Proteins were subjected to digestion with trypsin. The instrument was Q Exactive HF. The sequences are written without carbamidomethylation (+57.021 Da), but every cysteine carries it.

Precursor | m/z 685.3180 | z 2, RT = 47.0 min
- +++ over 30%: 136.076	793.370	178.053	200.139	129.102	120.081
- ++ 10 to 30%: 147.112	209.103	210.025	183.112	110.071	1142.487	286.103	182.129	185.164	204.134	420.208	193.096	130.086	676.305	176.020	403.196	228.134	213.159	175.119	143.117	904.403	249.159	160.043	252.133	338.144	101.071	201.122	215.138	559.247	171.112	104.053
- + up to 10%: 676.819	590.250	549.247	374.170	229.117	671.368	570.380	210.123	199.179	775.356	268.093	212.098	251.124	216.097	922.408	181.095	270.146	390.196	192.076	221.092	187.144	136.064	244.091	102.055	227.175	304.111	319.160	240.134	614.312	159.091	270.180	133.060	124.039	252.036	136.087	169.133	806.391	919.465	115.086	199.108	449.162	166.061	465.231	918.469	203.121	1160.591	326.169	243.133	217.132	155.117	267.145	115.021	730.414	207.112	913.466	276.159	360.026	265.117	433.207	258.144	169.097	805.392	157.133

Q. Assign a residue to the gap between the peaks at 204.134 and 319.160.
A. Taking the difference yields 115.026, in agreement with aspartate (D), residue mass 115.027.

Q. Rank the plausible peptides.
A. QVGYEPFETDGK
Confidence: very high

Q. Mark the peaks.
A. 101.07 (a1); 102.06 (immonium E); 120.08 (immonium F); 129.10 (y1-H2O); 130.09 (y1-NH3); 136.08 (immonium Y); 147.11 (y1); 200.14 (a2); 204.13 (y2); 210.12 (b2-H2O); 228.13 (b2); 267.15 (b3-H2O); 319.16 (y3); 374.17 (internal EPF); 420.21 (y4); 549.25 (y5); 559.25 (b5-H2O); 676.31 (parent-H2O^2); 775.36 (y7-H2O); 793.37 (y7); 904.40 (y8-H2O); 922.41 (y8); 1142.49 (y10)

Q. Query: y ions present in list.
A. y1, y2, y3, y4, y5, y7, y8 and y10.